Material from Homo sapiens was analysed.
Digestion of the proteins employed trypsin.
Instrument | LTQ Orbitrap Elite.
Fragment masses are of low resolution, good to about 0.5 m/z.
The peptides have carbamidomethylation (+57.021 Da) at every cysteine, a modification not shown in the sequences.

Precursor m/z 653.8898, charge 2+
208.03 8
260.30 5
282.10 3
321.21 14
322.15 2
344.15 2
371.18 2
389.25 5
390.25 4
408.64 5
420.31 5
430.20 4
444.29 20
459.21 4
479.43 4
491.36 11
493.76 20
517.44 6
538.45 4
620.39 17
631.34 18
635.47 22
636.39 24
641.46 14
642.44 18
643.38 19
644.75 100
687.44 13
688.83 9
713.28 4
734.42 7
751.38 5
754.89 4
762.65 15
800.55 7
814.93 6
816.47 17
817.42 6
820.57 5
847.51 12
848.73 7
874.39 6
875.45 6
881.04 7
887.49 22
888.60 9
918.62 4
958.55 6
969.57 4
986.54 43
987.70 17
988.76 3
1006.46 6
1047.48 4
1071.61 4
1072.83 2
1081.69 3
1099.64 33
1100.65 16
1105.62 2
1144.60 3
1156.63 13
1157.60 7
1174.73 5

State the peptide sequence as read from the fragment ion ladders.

The 2+ precursor ion, m/z 653.8898, has neutral mass 1305.765 Da.

Beginning at water plus a proton (19.018), read the y ions from the C-terminus:
y? 208.03: +189.01 = an unread stretch
y? 321.21: +113.18 = L/I
y? 420.31: +99.10 = V
y? 491.36: +71.05 = A
y? 620.39: +129.03 = E
y? 918.62: +298.23 = an unread stretch
y? 1144.60: +225.98 = maybe E + P, or L/I + L/I; order not shown
From the last y ion to the intact peptide (MH+): 162.17 = an unread stretch

b series from the N-terminal end, starting value H+ (1.007):
b2 260.30: +259.29 = maybe C(+57.02) + V, or K/Q + M; order not shown
b3 389.25: +128.95 = E
b4 517.44: +128.19 = K/Q
b6 687.44: +170.00 = maybe A + V, or G + L/I; order not shown
b7 816.47: +129.03 = E
b8 887.49: +71.02 = A
b9 986.54: +99.05 = V
b10 1099.64: +113.10 = L/I
b11 1156.63: +56.99 = G
Delta mass, final b ion to full peptide (MH+ minus water): 132.13 = an unread stretch

Given the precursor mass, the b ion at 260.30 and the y ion at 1144.60 break bonds that are 97.12 apart: P

Sequence with mass gaps: [162.17 Da]PE(K/Q)[170.00 Da]EAVLG[132.13 Da]. Each L may be isoleucine.

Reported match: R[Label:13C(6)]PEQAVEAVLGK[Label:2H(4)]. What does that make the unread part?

- R[Label:13C(6)]: calculated 162.121, observed 162.17
- AV: calculated 170.106, observed 170.00
- K[Label:2H(4)]: calculated 132.120, observed 132.13
Whole peptide: calculated 1305.765 Da, measured 1305.765.

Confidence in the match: 0.99
Fragment assignments: y2 at 208.03, b2 at 260.30, y3 at 321.21, b3-H2O at 371.18, b3 at 389.25, y4 at 420.31, b8²⁺ at 444.29, y5 at 491.36, b9²⁺ at 493.76, b4 at 517.44, y6 at 620.39, p-H2O²⁺ at 644.75, b6 at 687.44, b7 at 816.47, b7 isotope at 817.42, b8 at 887.49, b8 isotope at 888.60, y9 at 918.62, a9 at 958.55, b9-NH3 at 969.57, b9 at 986.54, b9 isotope at 987.70, a10 at 1071.61, b10-H2O at 1081.69, b10 at 1099.64, b10 isotope at 1100.65, y11 at 1144.60, b11 at 1156.63, b11 isotope at 1157.60